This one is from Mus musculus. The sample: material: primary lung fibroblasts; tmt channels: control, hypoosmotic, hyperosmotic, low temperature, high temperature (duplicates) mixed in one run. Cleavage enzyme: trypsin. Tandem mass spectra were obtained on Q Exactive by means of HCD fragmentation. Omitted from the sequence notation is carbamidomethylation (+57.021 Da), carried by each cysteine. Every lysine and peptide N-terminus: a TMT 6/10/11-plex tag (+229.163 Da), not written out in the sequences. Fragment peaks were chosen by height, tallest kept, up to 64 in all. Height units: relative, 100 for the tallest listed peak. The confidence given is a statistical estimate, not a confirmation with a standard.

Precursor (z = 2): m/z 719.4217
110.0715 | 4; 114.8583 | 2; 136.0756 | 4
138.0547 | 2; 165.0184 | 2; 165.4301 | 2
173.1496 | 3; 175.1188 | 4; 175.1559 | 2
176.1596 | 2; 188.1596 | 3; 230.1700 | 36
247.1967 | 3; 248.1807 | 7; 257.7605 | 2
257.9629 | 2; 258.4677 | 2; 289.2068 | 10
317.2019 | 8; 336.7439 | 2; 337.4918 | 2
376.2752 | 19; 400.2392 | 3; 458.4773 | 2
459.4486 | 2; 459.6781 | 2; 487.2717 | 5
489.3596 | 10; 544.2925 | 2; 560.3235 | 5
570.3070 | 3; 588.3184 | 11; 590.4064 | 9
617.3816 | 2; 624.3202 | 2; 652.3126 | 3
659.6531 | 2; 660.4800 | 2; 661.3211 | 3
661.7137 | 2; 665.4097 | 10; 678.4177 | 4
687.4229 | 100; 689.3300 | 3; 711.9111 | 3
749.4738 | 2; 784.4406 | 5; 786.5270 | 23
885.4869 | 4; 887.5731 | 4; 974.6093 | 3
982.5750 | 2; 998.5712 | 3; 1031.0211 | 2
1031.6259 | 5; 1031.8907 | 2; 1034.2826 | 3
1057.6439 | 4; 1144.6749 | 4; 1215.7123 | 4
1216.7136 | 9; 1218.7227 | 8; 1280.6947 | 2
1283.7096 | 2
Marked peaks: 376.2752: y1, 489.3596: y2, 590.4064: y3, 786.5270: y5, 887.5731: y6, 974.6093: y7, 317.2019: b1, 652.3126: b4, 1057.6439: y8-CH4SO, 400.2392: b2-CH4SO, 487.2717: b3-CH4SO, 588.3184: b4-CH4SO, 784.4406: b6-CH4SO, 885.4869: b7-CH4SO, 998.5712: b8-CH4SO, 289.2068: a1, 624.3202: a4, 687.4229: parent-CH4SO++, 230.1700: tag ion
Proposed peptide: SM[+15.9949]STPVTLK (0.99)
Modifications: oxidation on M2; Molecular formula: C57[13C]8H114N12[15N]2O19S; Precursor error: -1.8 ppm; Explained intensity: 65%; Cleavages seen: 7 of 8; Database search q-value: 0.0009; Observed mass: 1436.829 Da; Residues whose order the peaks leave open: P5-V6